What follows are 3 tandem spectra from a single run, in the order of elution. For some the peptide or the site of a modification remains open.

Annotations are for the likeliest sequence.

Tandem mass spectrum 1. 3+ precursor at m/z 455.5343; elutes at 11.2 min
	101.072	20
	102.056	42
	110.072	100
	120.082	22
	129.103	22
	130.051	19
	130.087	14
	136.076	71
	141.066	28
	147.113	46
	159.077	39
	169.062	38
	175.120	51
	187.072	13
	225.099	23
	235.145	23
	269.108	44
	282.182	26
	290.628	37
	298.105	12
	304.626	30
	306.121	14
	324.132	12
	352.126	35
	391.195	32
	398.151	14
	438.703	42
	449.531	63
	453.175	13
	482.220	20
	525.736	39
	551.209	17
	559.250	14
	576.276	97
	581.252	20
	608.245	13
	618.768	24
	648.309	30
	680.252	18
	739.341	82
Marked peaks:
imm. H	110.072
y(5)	576.276
y(6)	739.341
imm. Y	136.076
parent-H2O(3+)	449.531
y(1)	175.120
y(7)(2+)	438.703
a(1)	102.056
y(9)(2+)	525.736
a(2)	159.077
b(2)-H2O	169.062
y(3)	391.195
b(6)-H2O(2+)	304.626
internal SH	225.099
imm. Q	101.072
y(10)-NH3(2+)	581.252
y(8)(2+)	482.220
y(5)-NH3	559.250
b(6)-H2O	608.245
b(2)	187.072
b(3)-NH3	298.105
Likeliest peptide: Q(deam)GQSSHYGQTDR
ID confidence: 60%
Not ruled out: QGQ(deam)SSHYGQTDR, probability 35%
The fragments leave the site open.
Protein: Repetin (RPTN, Q6XPR3)

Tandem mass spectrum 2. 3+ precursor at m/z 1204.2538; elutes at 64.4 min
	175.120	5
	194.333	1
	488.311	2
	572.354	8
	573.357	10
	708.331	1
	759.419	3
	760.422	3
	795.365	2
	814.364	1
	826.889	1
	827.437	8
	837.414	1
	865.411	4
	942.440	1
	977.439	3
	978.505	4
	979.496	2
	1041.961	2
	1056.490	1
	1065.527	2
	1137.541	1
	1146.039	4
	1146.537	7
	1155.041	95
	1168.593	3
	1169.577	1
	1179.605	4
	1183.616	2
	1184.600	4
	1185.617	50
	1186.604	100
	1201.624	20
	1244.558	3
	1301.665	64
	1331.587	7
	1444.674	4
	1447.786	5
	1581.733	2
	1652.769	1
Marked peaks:
y(22)(2+)	1155.041
y(22)-NH3(2+)	1146.537
y(13)	1331.587
y(1)	175.120
y(22)-H2O(2+)	1146.039
y(14)	1444.674
y(19)(2+)	977.439
y(12)	1244.558
y(15)	1581.733
y(8)	795.365
y(20)(2+)	1041.961
y(9)	942.440
y(7)	708.331
y(16)(2+)	826.889
y(16)	1652.769
Likeliest peptide: (ac)-LEQEIATYRRLLEGEDAHLSSSQFSSGSQSSR
ID confidence: 90%
Modified residues: acetylation on the N-terminus
Precursor error: +2.8 ppm
Protein: Keratin, type I cytoskeletal 14 (KRT14, P02533)
Location: 408-439

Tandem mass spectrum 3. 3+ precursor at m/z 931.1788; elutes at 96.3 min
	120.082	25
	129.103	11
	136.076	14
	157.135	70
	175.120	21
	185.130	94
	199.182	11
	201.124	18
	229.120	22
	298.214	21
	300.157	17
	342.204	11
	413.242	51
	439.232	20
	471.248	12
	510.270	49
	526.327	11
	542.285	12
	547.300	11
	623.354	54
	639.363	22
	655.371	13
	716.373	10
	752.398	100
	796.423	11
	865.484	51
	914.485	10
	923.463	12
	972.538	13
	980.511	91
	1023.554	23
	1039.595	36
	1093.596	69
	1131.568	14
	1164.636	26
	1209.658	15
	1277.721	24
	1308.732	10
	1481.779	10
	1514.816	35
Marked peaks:
y(6)	752.398
internal LA	185.130
y(8)	980.511
internal LA-CO	157.135
y(9)	1093.596
y(5)	623.354
internal LALD	413.242
y(7)	865.484
y(4)	510.270
b(12)	1514.816
y(10)	1164.636
y(11)	1277.721
internal LD	229.120
y(11)(2+)	639.363
internal LAL	298.214
y(1)	175.120
y(3)	439.232
internal LD-CO	201.124
internal ALD	300.157
imm. Y	136.076
internal LDIE	471.248
internal LDI	342.204
y(9)(2+)	547.300
Likeliest peptide: (pyro)-QLRKYQELMNVKLALDIEIATYR
ID confidence: 90%
Modified residues: cyclisation to pyroglutamate on the N-terminus
Precursor error: +1.6 ppm
Protein: Keratin, type II cytoskeletal 80 (KRT80, Q6KB66)
Location: 362-384

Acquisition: This one is from Homo sapiens. Sample details: material: saliva; clinical group: healthy. Enzyme: trypsin. The data were collected using HCD fragmentation.